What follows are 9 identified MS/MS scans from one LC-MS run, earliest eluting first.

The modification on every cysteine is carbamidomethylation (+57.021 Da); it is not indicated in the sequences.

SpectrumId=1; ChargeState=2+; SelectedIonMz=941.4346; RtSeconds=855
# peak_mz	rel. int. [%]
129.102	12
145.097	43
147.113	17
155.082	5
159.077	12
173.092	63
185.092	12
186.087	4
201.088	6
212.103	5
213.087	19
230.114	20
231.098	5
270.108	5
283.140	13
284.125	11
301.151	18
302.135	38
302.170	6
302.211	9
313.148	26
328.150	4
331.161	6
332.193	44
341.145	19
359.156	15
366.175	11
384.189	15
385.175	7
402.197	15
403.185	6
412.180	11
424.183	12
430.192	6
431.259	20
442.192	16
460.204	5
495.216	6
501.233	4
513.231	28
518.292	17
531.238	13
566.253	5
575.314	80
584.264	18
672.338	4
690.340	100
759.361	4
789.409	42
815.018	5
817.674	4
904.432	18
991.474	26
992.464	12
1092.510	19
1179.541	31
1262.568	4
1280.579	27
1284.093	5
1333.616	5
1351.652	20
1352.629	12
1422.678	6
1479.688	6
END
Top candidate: TAETGAATSTSDVN(deam)GSVGQK, 99%
Error: -2.8 ppm
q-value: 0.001
Peak assignments: 690.340 -> y7 | 575.314 -> y6 | 173.092 -> b2 | 332.193 -> y3 | 145.097 -> a2 | 789.409 -> y8 | 302.135 -> b3 | 1179.541 -> y12 | 513.231 -> b6-H2O | 1280.579 -> y13 | 991.474 -> y10 | 1351.652 -> y14 | 230.114 -> int(TGA) | 431.259 -> y4 | 1092.510 -> y11 | 213.087 -> int(ET-H2O) | 584.264 -> b7-H2O | 904.432 -> y9 | 301.151 -> int(TGAA) | 147.113 -> y1 | 518.292 -> y5 | 442.192 -> b5-H2O | 359.156 -> int(AETG) | 531.238 -> b6 | 129.102 -> y1-H2O | 159.077 -> int(TG) | 284.125 -> b3-H2O | 385.175 -> b4-H2O | 331.161 -> int(AATS) | 1479.688 -> y16 | 1422.678 -> y15 | 201.088 -> int(AE) | 403.185 -> b4 | 231.098 -> int(ET) | 1333.616 -> y14-H2O | 212.103 -> int(TGA-H2O) | 155.082 -> b2-H2O | 460.204 -> b5 | 1262.568 -> y13-H2O | 672.338 -> y7-H2O | 186.087 -> int(GQ)

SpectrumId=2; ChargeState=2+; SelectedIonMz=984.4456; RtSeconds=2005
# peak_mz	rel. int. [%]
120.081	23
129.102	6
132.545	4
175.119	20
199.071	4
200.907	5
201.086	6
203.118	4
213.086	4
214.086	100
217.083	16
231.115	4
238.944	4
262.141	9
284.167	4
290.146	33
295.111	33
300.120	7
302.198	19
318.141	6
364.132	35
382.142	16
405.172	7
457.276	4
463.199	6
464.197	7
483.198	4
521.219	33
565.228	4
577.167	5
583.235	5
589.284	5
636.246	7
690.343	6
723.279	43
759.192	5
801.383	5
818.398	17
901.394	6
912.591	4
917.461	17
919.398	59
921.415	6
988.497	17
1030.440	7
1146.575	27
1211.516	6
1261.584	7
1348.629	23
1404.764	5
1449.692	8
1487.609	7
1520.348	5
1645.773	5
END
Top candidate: EASETTSDGTAVQTAIDDR with an M+1 precursor, 99%
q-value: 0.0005
Peak assignments: 290.146 -> y2 | 1146.575 -> y11 | 1348.629 -> y13 | 175.119 -> y1 | 988.497 -> y9 | 818.398 -> y7 | 917.461 -> y8 | 1449.692 -> y14 | 405.172 -> y3 | 1261.584 -> y12 | 690.343 -> y6 | 201.086 -> b2 | 589.284 -> y5 | 801.383 -> y7-NH3

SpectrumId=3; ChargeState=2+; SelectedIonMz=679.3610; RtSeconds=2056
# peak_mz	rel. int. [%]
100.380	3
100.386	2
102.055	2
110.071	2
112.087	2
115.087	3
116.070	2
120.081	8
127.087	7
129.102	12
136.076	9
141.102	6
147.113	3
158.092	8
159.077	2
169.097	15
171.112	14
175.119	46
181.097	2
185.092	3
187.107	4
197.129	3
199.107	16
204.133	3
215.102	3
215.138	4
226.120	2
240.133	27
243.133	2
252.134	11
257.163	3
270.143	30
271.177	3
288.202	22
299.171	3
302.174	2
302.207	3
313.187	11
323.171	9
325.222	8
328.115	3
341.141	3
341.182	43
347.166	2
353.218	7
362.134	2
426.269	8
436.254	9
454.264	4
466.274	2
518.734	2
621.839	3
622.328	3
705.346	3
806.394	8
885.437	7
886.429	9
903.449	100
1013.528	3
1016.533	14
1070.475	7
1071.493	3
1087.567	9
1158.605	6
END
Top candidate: TPAALPTGSSALDR with an M+1 precursor, 98%
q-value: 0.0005
Peak assignments: 903.449 -> y9 | 175.119 -> y1 | 341.182 -> b4 | 270.143 -> b3 | 240.133 -> int(PAA) | 199.107 -> b2 | 169.097 -> int(PA) | 171.112 -> a2 | 1016.533 -> y10 | 252.134 -> b3-H2O | 313.187 -> a4 | 436.254 -> b5-H2O | 886.429 -> y9-NH3 | 323.171 -> b4-H2O | 1087.567 -> y11 | 426.269 -> a5 | 158.092 -> y1-NH3 | 806.394 -> y8 | 353.218 -> int(PAAL) | 885.437 -> y9-H2O | 141.102 -> int(PA-CO) | 1158.605 -> y12 | 454.264 -> b5 | 705.346 -> y7 | 112.087 -> R-NH3 immonium | 159.077 -> int(TG) | 181.097 -> b2-H2O

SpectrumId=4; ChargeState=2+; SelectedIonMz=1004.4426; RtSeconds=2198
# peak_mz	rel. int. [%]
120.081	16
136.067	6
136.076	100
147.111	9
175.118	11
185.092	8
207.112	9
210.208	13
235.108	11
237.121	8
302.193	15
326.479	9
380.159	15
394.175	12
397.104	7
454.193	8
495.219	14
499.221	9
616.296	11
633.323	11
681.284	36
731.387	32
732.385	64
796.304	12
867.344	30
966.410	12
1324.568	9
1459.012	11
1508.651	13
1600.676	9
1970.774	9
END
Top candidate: FSYTPSGETAVADGETCSK with an M+1 precursor, 99%
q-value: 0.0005
Peak assignments: 136.076 -> Y immonium | 681.284 -> y6 | 867.344 -> y8 | 120.081 -> F immonium | 380.159 -> b3-H2O | 495.219 -> y4 | 1508.651 -> y15 | 966.410 -> y9 | 394.175 -> y3 | 796.304 -> y7 | 235.108 -> b2 | 207.112 -> a2 | 1324.568 -> y13 | 499.221 -> b4 | 147.111 -> y1 | 185.092 -> int(PS)

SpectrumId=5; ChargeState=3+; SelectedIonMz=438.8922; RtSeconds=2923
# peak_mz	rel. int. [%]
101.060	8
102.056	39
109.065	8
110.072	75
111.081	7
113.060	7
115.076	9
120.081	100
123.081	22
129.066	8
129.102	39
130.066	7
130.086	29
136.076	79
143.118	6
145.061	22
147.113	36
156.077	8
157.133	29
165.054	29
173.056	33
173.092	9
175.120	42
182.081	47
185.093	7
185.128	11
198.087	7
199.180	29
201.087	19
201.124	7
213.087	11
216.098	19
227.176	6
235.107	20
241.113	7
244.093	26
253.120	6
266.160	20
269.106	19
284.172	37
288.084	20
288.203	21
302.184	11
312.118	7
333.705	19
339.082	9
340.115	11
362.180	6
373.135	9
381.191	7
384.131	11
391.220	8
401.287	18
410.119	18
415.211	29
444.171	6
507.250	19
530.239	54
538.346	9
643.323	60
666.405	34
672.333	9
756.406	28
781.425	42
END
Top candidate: NEEALLLDMHK with an M+2 precursor, 99%
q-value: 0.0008
Peak assignments: 110.072 -> H immonium | 643.323 -> y5 | 530.239 -> y4 | 102.056 -> E immonium | 129.102 -> y1-H2O | 284.172 -> y2 | 147.113 -> y1 | 415.211 -> y3 | 130.086 -> y1-NH3 | 756.406 -> y6 | 244.093 -> b2 | 266.160 -> y2-H2O | 216.098 -> a2 | 384.131 -> int(DMH) | 373.135 -> b3 | 444.171 -> b4

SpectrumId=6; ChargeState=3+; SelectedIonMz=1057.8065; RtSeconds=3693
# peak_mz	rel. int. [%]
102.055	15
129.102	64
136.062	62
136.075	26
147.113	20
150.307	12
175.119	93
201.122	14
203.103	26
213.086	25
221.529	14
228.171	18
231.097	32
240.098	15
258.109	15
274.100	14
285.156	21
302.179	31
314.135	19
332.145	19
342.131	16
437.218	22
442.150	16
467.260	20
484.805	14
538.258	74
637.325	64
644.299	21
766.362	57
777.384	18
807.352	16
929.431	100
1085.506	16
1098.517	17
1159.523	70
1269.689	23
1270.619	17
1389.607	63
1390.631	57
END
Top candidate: VKYEQEIEQGDTETETETEYEVTFDR with an M+3 precursor, 85%
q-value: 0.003
Peak assignments: 929.431 -> y7 | 175.119 -> y1 | 538.258 -> y4 | 1159.523 -> y9 | 637.325 -> y5 | 1389.607 -> y11 | 766.362 -> y6 | 231.097 -> int(TE) | 203.103 -> int(TE-CO) | 136.075 -> Y immonium | 213.086 -> int(TE-H2O) | 437.218 -> y3 | 332.145 -> int(TET) | 314.135 -> int(TET-H2O) | 777.384 -> b6 | 228.171 -> b2 | 240.098 -> int(EQ-H2O) | 102.055 -> E immonium | 258.109 -> int(EQ) | 274.100 -> int(GDT) | 201.122 -> int(VT)

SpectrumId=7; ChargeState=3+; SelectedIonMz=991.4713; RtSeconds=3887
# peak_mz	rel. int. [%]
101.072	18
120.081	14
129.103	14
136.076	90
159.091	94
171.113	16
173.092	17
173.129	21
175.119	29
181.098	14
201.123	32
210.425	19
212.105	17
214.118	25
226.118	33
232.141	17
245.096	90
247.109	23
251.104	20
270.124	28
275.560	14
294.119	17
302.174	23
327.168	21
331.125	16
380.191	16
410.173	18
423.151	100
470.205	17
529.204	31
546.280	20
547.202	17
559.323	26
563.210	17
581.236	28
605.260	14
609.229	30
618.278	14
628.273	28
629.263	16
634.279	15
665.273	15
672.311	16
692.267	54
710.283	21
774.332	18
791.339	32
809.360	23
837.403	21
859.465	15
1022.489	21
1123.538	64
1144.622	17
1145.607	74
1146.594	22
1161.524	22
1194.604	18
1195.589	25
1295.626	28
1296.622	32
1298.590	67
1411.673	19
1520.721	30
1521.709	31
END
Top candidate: LVDNTEQLEYPM(ox)PQTATGQYDVEVGR with an M+3 precursor, 85%
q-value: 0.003
Peak assignments: 136.076 -> Y immonium | 1123.538 -> y10 | 1296.622 -> y12 iso1 | 1520.721 -> y14 | 175.119 -> y1 | 1295.626 -> y12 | 559.323 -> y5 | 1022.489 -> y9 | 837.403 -> y7 | 101.072 -> Q immonium | 232.141 -> y2 | 672.311 -> b6

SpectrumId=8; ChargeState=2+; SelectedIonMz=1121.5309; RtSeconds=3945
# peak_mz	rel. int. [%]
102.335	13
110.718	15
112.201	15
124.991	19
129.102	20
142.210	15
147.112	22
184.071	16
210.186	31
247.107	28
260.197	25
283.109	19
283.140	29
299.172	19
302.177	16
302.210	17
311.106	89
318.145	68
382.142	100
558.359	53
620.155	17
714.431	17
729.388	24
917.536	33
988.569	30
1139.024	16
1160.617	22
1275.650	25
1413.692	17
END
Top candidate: M(ox)YAPGQSNTN(deam)GDAPYVGQILK with an M+1 precursor, 90%
Peak assignments: 382.142 -> b3 | 311.106 -> b2 | 318.145 -> b3-CH4SO | 558.359 -> y5 | 917.536 -> y8 | 988.569 -> y9 | 283.140 -> int(PGQ) | 247.107 -> b2-CH4SO | 260.197 -> y2 | 1275.650 -> y12 | 147.112 -> y1 | 1160.617 -> y11 | 129.102 -> y1-H2O | 299.172 -> int(GQI) | 283.109 -> a2

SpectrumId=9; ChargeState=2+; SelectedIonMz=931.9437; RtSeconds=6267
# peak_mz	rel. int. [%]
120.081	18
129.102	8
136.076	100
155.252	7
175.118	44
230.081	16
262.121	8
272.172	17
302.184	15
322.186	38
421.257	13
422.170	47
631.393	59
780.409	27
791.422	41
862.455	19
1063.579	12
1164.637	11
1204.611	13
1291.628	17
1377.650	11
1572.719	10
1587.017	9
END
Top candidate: QFYMSGGDLACPIVFR with an M+2 precursor, 98%
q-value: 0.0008
Peak assignments: 136.076 -> Y immonium | 631.393 -> y5 | 422.170 -> b3-NH3 | 175.118 -> y1 | 791.422 -> y6 | 322.186 -> y2 | 862.455 -> y7 | 120.081 -> F immonium | 1291.628 -> y12 | 1204.611 -> y11 | 421.257 -> y3

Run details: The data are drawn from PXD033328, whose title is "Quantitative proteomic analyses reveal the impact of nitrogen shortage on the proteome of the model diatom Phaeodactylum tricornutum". This sample is of Phaeodactylum tricornutum origin. Cleaved with trypsin. Spectra were recorded on Q Exactive HF using HCD fragmentation.